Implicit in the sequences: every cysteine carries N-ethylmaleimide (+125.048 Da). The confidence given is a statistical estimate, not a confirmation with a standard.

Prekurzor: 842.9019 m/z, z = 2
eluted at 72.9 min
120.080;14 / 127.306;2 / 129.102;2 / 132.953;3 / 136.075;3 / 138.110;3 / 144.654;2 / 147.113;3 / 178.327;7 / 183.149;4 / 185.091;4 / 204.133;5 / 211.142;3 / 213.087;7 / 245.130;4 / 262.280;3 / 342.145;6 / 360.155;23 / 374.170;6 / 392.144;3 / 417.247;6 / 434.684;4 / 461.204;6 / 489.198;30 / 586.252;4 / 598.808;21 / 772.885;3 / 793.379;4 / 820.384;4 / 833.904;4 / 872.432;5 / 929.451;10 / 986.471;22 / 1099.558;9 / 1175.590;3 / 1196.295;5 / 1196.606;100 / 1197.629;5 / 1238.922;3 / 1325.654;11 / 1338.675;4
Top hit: DPFEPLGGGACVGGVGK (almost certain, 99%)
Formula: C74H113N19O24S
Calculated mass: 1683.7927 Da
Error: -2.0 ppm
Cleavages seen: 10 of 16
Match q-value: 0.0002
From protein: Proteophosphoglycan ppg4 (FGENESH: predicted gene_1.680, A0A0K3C593)
Organism: Rhodotorula toruloides
Order not shown by the fragments: D1-P2, G9-V12, G13-V15
Identified fragments:
- 120.080: immonium F
- 129.102: y1-H2O
- 147.113: y1
- 183.149: internal-PL-CO
- 185.091: a2
- 204.133: y2
- 211.142: internal-PL
- 213.087: b2
- 245.130: internal-PF
- 342.145: b3-H2O
- 360.155: b3
- 374.170: internal-PFE
- 417.247: y5
- 461.204: a4
- 489.198: b4
- 586.252: b5
- 598.808: y13²⁺
- 833.904: parent-H2O²⁺
- 872.432: y9
- 929.451: y10
- 986.471: y11
- 1099.558: y12
- 1196.606: y13
- 1325.654: y14

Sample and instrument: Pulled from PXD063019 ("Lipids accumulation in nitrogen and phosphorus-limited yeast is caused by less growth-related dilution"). Species listed for the study: Yarrowia lipolytica and Rhodotorula toruloides. Cryomilled cells lysed in SDS, reduced, NEM-alkylated, methanol-chloroform precipitated, UPS2 spiked, LysC/trypsin digested, medium-pH reverse-phase fractionated into 24 fractions; label-free DDA on nLC-1200 with Orbitrap Fusion Lumos, 90-min gradient. The peptides result from digestion with trypsin. Peptide fragmentation: HCD.